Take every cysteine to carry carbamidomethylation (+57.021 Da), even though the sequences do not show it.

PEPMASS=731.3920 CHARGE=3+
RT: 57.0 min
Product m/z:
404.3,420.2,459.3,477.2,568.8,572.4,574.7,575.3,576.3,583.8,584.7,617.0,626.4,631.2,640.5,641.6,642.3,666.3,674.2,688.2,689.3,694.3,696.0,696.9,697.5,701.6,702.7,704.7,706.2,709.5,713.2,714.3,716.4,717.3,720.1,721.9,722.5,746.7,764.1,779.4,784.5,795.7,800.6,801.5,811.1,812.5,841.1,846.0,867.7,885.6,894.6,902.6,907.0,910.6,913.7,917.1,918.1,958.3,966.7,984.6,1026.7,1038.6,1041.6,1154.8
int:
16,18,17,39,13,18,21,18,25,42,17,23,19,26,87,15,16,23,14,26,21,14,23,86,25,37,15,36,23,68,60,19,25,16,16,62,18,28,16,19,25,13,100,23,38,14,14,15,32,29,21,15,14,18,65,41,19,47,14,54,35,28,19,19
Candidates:
1. IGDHQDEDKQLIVELVVNK, near certain, 99%
Modifications: none | Theoretical neutral mass: 2191.1485 Da | Cleavages seen: 12 of 18 | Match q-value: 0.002 | From protein: Synapsin-1 (Syn1, O88935) | Residues: 395-413 | Species: Mus musculus | Observed mass: 2191.154 Da | Specificity: one end was not made by the enzyme
Identified fragments: 459.3: y4, 572.4: y5, 583.8: b10^2, 640.5: b11^2, 642.3: y11^2, 696.9: b12^2, 701.6: y6, 702.7: y6 isotope, 746.7: b13^2, 764.1: y13^2, 800.6: y7, 801.5: y7 isotope, 811.1: b14^2, 867.7: b15^2, 885.6: y15^2, 910.6: b8, 913.7: y8, 917.1: b16^2, 966.7: b17^2, 1026.7: y9, 1038.6: b9, 1154.8: y10

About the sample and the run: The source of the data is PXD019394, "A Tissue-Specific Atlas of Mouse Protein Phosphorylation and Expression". The sample derives from Mus musculus. Conditions of this sample: run type: fraction series; material: brain; extract: whole proteome, in-gel tryptic digest; fraction: 6. The proteins were cleaved with trypsin. Recorded with CID fragmentation (instrument: LTQ Orbitrap). Fragment masses are of low resolution, good to about 0.5 m/z.